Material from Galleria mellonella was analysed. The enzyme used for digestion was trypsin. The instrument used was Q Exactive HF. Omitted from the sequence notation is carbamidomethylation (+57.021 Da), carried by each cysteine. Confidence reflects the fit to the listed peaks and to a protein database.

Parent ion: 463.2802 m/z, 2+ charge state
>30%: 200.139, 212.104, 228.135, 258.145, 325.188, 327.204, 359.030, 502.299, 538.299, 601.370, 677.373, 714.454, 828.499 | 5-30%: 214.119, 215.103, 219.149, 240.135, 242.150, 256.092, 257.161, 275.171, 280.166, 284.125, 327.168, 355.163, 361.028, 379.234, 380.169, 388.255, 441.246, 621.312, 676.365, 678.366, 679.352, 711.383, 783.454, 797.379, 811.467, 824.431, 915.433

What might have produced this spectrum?
#1 PNLVNIQK (confidence 0.99)

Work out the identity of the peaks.
ion	m/z
int(NL-CO)	200.139
b2	212.104
int(VN)	214.119
int(NL)	228.135
int(IQ)	242.150
y2-H2O	257.161
y2-NH3	258.145
y2	275.171
b3	325.188
int(NLV)	327.204
y3	388.255
int(NLVN)	441.246
y4	502.299
b5	538.299
y5	601.370
y6	714.454
y7-NH3	811.467
y7	828.499

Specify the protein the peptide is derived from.
Arylphorin-like (LOC113516215, A0ABM3N0F0), residues 32 to 39 (shared; other genes: 1).

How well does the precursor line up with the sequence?
Expected m/z 463.2769; deviation +7.1 ppm.